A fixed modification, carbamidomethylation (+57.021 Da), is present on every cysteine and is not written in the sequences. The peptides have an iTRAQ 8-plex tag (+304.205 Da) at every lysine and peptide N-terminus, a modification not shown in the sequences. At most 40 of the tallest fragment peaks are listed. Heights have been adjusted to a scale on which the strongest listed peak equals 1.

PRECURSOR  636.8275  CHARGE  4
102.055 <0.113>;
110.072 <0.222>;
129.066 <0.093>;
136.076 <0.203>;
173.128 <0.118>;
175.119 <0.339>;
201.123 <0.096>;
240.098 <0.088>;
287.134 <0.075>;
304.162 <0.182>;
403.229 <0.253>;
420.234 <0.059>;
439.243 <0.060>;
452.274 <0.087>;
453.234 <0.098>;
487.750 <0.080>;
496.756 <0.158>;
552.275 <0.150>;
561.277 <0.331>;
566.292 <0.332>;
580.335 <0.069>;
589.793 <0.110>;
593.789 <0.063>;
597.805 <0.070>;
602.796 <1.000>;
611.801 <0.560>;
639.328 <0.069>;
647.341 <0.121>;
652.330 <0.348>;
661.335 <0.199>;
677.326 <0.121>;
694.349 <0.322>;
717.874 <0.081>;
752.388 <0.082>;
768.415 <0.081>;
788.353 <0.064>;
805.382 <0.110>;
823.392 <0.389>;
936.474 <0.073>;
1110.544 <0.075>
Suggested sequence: FQTSHSETVLSSLEQYVER [0.99]
Theoretical neutral mass: 2543.2811 Da | Precursor error: -0.1 ppm | Intensity explained: 89% | Backbone bonds with an ion: 16 of 18 | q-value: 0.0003
Fragment matches:
* 102.055 = immonium E
* 110.072 = immonium H
* 136.076 = immonium Y
* 173.128 = int. TV-28
* 175.119 = y1
* 201.123 = int. TV
* 287.134 = y2-17
* 304.162 = y2
* 403.229 = y3
* 452.274 = b1
* 453.234 = b5(2+)
* 487.750 = b6-18(2+)
* 496.756 = b6(2+)
* 552.275 = b7-18(2+)
* 561.277 = b7(2+)
* 566.292 = y4
* 580.335 = b2
* 602.796 = b8-18(2+)
* 611.801 = b8(2+)
* 652.330 = b9-18(2+)
* 661.335 = b9(2+)
* 677.326 = y5-17
* 694.349 = y5
* 717.874 = b10(2+)
* 752.388 = b11-18(2+)
* 768.415 = b4
* 805.382 = y6-18
* 823.392 = y6
* 936.474 = y7
* 1110.544 = y9

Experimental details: Protease: trypsin. The instrument was Q Exactive.